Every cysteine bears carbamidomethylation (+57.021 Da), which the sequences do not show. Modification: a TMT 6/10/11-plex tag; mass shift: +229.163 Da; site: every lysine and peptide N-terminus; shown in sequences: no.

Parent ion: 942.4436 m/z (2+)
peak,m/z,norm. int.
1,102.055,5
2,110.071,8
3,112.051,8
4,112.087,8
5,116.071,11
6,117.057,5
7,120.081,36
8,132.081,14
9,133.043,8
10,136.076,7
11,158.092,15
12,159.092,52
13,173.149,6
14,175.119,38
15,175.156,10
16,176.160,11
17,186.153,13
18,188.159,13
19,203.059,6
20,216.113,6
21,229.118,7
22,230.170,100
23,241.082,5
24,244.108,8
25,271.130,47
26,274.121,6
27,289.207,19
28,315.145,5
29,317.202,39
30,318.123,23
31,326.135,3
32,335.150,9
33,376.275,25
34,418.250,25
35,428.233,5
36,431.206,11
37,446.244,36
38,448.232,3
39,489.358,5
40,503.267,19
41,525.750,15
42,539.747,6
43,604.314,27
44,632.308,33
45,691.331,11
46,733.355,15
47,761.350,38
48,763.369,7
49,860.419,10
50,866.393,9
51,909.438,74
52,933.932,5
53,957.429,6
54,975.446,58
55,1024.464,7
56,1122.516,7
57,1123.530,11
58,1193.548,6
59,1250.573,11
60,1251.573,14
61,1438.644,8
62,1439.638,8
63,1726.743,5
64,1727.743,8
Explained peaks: {"175.119": "y_1+", "335.150": "y_2+", "448.232": "y_3+", "691.331": "y_5+", "909.438": "y_7+", "1024.464": "y_8+", "1123.530": "y_9+", "1438.644": "y_12+", "317.202": "b_1+", "446.244": "b_2+", "503.267": "b_3+", "632.308": "b_4+", "761.350": "b_5+", "860.419": "b_6+", "975.446": "b_7+", "1122.516": "b_8+", "1193.548": "b_9+", "1250.573": "b_10+", "158.092": "y_1-NH3+", "318.123": "y_2-NH3+", "431.206": "y_3-NH3+", "428.233": "b_2-H2O+", "957.429": "b_7-H2O+", "289.207": "a_1+", "418.250": "a_2+", "604.314": "a_4+", "733.355": "a_5+", "933.932": "precursor-NH3++", "216.113": "int GW-CO", "229.118": "int EV", "244.108": "int GW", "274.121": "int LC", "315.145": "int AGW", "102.055": "E immonium", "112.087": "R-NH3 immonium", "120.081": "F immonium", "133.043": "C(cam) immonium", "159.092": "W immonium", "230.170": "tag ion", "1251.573": "b_10+ iso1", "1439.638": "y_12+ iso1"}
Top candidate: SEGEEVDFAGWLCR (99%)
Modifications: only the fixed ones; Elemental formula: C79[13C]4H123N20[15N]O27S; Error: +0.2 ppm; Explained intensity: 77%; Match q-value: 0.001; Protein's organism: Mus musculus; Stretches of unproven order: none

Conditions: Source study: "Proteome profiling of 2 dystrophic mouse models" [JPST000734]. Organism: Mus musculus. Experimental condition: strain: C57BL/6 background; material: tibialis anterior muscle; health: mixed: healthy and Duchenne muscular dystrophy models; time: 16 weeks of age; multiplexed genotypes: wild type, mdx, mdx52 (3 mice each); fraction: IEF fraction 13. The digestion used trypsin. Instrument: Q Exactive, HCD.